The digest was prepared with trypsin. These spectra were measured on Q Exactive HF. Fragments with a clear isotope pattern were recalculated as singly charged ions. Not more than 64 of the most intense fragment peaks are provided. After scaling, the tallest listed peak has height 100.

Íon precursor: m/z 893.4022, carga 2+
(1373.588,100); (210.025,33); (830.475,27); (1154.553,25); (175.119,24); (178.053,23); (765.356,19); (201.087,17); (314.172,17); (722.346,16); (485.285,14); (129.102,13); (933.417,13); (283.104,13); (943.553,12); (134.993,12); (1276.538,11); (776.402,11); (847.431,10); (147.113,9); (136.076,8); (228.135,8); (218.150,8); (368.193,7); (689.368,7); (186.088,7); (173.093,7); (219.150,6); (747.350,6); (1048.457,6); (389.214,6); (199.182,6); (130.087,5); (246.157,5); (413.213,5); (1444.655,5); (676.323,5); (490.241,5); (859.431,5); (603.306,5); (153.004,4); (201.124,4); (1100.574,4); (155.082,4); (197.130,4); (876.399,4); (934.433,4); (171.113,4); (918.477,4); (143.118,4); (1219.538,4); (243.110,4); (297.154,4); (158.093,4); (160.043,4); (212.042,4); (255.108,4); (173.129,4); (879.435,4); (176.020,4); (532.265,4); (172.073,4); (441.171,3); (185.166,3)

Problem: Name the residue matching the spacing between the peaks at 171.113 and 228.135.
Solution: Spacing 57.022 -> glycine (G), residue mass 57.021.

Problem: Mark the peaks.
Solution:
* 175.119 = y1+ +R
* 490.241 = y3+ +WE
* 676.323 = y4+ +W
* 747.350 = y5+ +A
* 876.399 = y6+ +E
* 933.417 = y7+ +G
* 1048.457 = y8+ +D
* 1276.538 = y11+ +GGN
* 1373.588 = y12+ +P
* 171.113 = b2+ +GL
* 228.135 = b3+ +G
* 413.213 = b5+ +NA
* 158.093 = y1-NH3+
* 143.118 = a2+
* 243.110 = int GNA
* 441.171 = int PGGND

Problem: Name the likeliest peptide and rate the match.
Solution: GLGNAPGGNDGEAWWER (confidence 99%)

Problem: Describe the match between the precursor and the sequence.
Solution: The theoretical value, m/z 893.4006, yields a relative error of +1.8 ppm.